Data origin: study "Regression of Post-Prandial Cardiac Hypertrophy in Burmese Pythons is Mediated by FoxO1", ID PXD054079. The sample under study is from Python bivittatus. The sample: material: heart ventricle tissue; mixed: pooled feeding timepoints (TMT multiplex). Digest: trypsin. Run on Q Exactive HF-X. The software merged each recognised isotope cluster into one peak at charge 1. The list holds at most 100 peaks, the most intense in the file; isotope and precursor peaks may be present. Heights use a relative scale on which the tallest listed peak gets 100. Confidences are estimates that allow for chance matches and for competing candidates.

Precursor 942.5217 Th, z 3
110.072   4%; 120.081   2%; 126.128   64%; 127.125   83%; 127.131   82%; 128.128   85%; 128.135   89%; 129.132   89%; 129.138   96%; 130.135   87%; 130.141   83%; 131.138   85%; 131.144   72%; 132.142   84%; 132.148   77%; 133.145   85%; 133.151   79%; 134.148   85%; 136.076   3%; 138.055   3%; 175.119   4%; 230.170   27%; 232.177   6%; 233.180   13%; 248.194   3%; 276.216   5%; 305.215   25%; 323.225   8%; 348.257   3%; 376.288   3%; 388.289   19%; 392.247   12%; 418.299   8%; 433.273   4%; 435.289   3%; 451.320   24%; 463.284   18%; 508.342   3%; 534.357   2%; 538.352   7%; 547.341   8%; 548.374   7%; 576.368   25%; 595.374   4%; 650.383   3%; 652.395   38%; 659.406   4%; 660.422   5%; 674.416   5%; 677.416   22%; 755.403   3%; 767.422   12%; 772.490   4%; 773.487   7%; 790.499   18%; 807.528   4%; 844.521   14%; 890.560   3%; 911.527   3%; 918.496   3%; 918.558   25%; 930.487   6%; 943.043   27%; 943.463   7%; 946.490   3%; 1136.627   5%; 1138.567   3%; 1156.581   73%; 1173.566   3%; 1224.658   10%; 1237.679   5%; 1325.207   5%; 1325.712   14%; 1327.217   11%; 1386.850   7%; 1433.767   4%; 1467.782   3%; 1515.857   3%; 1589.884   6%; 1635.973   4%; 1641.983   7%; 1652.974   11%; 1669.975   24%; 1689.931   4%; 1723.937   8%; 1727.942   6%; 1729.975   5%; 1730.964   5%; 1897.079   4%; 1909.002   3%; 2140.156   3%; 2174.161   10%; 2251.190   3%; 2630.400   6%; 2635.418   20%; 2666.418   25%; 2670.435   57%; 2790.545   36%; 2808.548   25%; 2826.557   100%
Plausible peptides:
- [TMTpro]-SAITLQW[Dioxidation]TK[TMTpro]PEYDGGSK[TMTpro] (probable)
Modified residues: a TMTpro tag on the N-terminus, dioxidation on W7, a TMTpro tag on K9 and a TMTpro tag on K17 | Formula: C108[13C]21H204N24[15N]6O39 | Calculated mass: 2824.5429 Da | Matched intensity: 74% | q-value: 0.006 | Taxon: Python bivittatus | Neutral mass: 2824.543 Da | Residues whose order the peaks leave open: P10-E11
Peaks accounted for: tag reporter 126.128; tag reporter 127.125; tag reporter 127.131; tag reporter 128.128; tag reporter 128.135; tag reporter 129.132; tag reporter 129.138; tag reporter 130.135; tag reporter 130.141; tag reporter 131.138; tag reporter 131.144; tag reporter 132.142; tag reporter 132.148; tag reporter 133.145; tag reporter 133.151; tag reporter 134.148; imm(Y) 136.076; whole tag 305.215; b1 392.247; a2 435.289; y1 451.320; b2 463.284; y2 538.352; a3 548.374; b3 576.368; y3 595.374; y4 652.395; b4-18 659.406; b4 677.416; y5 767.422; b5-18 772.490; b5 790.499; a6 890.560; b6 918.558; y6 930.487; b7 1136.627; y8-18 1138.567; y8 1156.581; b8 1237.679; a9 1641.983; b9 1669.975; y10 1689.931; b13 2174.161